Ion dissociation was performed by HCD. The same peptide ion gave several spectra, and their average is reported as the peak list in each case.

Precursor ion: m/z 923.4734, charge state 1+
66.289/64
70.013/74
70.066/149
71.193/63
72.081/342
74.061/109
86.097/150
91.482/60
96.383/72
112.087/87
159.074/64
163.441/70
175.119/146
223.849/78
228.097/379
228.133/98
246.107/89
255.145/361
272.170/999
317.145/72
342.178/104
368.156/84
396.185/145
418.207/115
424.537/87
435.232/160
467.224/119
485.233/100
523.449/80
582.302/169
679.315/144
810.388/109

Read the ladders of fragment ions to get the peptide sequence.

In neutral form, the 1+ precursor at m/z 923.4734 has a mass of 922.466 Da.

y ions read from the C-terminal end; the starting point is water plus a proton (19.018):
y1 175.119: +156.101 = R
y2 272.170: +97.051 = P
y3 435.232: +163.062 = Y
y4 582.302: +147.070 = F
y6 810.388: +228.086 = possibly M + P, or N + N (order not shown)
From the final y ion to the whole peptide (MH+): 113.09 = L/I

Series: b; read from: N-terminus; start: a proton (1.007):
b2 228.133: +227.126 = possibly A + R, or L/I + N, or Q + V (order not shown)
b3 342.178: +114.045 = N

Given the precursor mass, the b ion at 228.133 and the y ion at 810.388 break bonds that are 114.04 apart: N

Sequence matched: LNNFYPR (theoretical mass 922.466 Da). The ladders do not distinguish L from I.

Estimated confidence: secure
Explained peaks:
ion	m/z
imm P	70.066
imm L/I	86.097
imm R-NH3	112.087
y1	175.119
b2	228.133
y2	272.170
b3	342.178
y3	435.232
y4	582.302
y5-NH3	679.315
y6	810.388